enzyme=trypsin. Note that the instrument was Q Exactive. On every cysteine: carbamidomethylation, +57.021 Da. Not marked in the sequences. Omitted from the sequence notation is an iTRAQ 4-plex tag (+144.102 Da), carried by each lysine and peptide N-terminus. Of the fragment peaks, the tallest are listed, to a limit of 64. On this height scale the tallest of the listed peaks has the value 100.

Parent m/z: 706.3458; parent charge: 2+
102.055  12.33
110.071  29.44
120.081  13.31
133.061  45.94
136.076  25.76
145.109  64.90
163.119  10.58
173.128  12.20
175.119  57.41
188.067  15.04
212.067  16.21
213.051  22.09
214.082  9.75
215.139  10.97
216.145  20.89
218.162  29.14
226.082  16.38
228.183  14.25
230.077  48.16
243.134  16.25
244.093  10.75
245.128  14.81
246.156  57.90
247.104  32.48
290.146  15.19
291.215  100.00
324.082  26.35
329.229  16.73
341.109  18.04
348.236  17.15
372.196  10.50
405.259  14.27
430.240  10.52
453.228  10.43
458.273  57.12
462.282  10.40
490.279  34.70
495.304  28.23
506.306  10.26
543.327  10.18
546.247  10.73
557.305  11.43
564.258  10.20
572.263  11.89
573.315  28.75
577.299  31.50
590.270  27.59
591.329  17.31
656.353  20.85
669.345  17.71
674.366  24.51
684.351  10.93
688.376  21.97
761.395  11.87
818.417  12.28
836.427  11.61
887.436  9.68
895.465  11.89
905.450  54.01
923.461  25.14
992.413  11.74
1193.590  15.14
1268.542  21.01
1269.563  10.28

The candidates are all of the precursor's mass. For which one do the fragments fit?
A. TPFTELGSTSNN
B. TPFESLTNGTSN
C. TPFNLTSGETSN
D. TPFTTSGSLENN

Option D: TPFTTSGSLENN.

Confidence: 99%
Labelled peaks: 102.055 -> Imm-E, 120.081 -> Imm-F, 133.061 -> y1, 145.109 -> cleaved tag, 218.162 -> a1, 230.077 -> y2-NH3, 246.156 -> b1, 247.104 -> y2, 462.282 -> a3, 490.279 -> b3, 573.315 -> b4-H2O, 591.329 -> b4, 674.366 -> b5-H2O, 761.395 -> b6-H2O, 818.417 -> b7-H2O, 836.427 -> b7, 895.465 -> a8, 905.450 -> b8-H2O, 923.461 -> b8